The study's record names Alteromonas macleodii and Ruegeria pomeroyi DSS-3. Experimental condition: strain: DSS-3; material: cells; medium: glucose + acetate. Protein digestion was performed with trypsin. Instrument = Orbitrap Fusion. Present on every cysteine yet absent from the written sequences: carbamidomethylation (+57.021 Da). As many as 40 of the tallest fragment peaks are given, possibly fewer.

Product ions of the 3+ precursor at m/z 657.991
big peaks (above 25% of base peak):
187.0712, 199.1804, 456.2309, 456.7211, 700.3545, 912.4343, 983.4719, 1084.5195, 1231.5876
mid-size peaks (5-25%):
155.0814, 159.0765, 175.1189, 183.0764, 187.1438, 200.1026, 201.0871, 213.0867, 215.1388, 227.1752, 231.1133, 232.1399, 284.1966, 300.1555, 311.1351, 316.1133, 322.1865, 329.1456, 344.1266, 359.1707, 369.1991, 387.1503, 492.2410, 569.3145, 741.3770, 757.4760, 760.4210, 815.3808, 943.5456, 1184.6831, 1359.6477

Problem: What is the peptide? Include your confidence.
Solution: ILGEEAQFTAPDMLSHGR, high

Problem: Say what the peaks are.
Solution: 159.0765 -> int(GE-CO) | 175.1189 -> y1 | 183.0764 -> int(EA-H2O) | 187.0712 -> int(GE) | 199.1804 -> a2 | 200.1026 -> int(AQ) | 201.0871 -> int(EA) | 213.0867 -> int(PD) | 227.1752 -> b2 | 232.1399 -> y2 | 284.1966 -> b3 | 300.1555 -> int(LGE) | 311.1351 -> int(EAQ-H2O) | 316.1133 -> int(GEE) | 329.1456 -> int(EAQ) | 344.1266 -> int(PDM) | 369.1991 -> y3 | 387.1503 -> int(GEEA) | 456.2309 -> y4 | 456.7211 -> y8++ | 492.2410 -> y9++ | 569.3145 -> y5 | 700.3545 -> y6 | 741.3770 -> b7 | 815.3808 -> y7 | 912.4343 -> y8 | 983.4719 -> y9 | 1084.5195 -> y10 | 1231.5876 -> y11 | 1359.6477 -> y12

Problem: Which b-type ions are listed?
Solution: b2, b3 and b7.

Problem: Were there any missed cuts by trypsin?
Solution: Count: 0.

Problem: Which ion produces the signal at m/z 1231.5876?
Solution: m/z 1231.5876: y11, the last 11 residues (FTAPDMLSHGR), charge 1+.